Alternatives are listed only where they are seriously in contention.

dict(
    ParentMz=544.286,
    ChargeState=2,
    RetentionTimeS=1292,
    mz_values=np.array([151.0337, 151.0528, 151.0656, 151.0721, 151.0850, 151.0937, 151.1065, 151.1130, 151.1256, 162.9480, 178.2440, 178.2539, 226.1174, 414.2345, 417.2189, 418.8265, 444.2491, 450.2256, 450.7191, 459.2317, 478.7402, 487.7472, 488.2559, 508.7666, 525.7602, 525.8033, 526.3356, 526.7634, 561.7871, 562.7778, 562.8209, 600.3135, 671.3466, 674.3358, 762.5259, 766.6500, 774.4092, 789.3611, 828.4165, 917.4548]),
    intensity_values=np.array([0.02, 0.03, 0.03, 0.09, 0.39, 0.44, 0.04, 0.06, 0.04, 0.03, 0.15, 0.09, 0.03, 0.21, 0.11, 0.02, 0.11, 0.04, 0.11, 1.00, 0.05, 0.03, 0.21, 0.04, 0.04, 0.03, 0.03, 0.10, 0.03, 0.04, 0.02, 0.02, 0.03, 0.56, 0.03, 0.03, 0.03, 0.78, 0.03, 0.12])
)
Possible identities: {"AVKDWANQR": "firm, 99%"}
Modified residues: none
Formula: C47H74N16O14
Explained intensity: 61%
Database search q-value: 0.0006
Protein match: Coilin (COIL, P38432)
Position in protein: 207-215
Species: Homo sapiens
Neutral mass: 1086.557 Da
Order not shown by the fragments: N7-R9
What each peak is: y7++ = 459.2317, y6 = 789.3611, y5 = 674.3358, y4 = 488.2559, b4 = 414.2345, y7 = 917.4548, y3 = 417.2189, y7-NH3++ = 450.7191, y7-H2O++ = 450.2256, y8++ = 508.7666, b6 = 671.3466, b5 = 600.3135

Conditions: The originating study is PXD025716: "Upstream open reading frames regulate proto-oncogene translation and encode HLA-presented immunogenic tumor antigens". Sample: Homo sapiens. Sample conditions: material: CD34-enriched hematopoietic progenitor cells from mobilized blood; clinical group: benign (no hematological malignancy); extract: HLA class I peptides (W6/32 immunoaffinity); method: nano-LC-MS/MS, Orbitrap Fusion Lumos, CID, positive. Keep in mind that nobody digested this sample with a protease before measuring it. Spectra were acquired by CID fragmentation.